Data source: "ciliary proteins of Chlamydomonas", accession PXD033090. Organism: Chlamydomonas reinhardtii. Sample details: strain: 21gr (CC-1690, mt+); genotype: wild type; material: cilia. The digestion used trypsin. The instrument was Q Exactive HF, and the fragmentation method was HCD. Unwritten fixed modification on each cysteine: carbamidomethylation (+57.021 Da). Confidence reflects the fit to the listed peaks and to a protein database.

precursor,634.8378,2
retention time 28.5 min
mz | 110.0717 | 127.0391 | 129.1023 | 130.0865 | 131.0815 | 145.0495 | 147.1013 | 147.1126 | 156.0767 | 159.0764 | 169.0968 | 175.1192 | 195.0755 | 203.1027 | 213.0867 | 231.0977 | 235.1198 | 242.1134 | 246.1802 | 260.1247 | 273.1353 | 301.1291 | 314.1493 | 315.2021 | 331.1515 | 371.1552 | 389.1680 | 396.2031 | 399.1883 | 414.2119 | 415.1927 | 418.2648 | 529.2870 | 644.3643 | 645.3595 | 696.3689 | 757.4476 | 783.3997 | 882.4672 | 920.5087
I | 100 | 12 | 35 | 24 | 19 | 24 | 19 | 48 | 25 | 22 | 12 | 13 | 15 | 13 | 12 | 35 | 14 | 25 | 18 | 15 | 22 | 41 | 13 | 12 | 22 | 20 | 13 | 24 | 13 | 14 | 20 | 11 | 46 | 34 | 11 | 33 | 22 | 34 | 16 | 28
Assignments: 147.1126 is y1 +K | 246.1802 is y2 +V | 418.2648 is y4 +TA | 644.3643 is y6 +PE | 757.4476 is y7 +L | 920.5087 is y8 +Y | 529.2870 is y9²⁺ +H | 129.1023 is y1-H2O | 130.0865 is y1-NH3 | 195.0755 is b2-NH3 | 331.1515 is b3-H2O | 399.1883 is int PETA | 414.2119 is int HYL | 110.0717 is Imm-H
Rank 1: NPHYLPETAVK, confident
Elemental formula: C58H89N15O17; Calculated mass: 1267.6561 Da; Explained intensity: 45%; Bond coverage: 7 of 10; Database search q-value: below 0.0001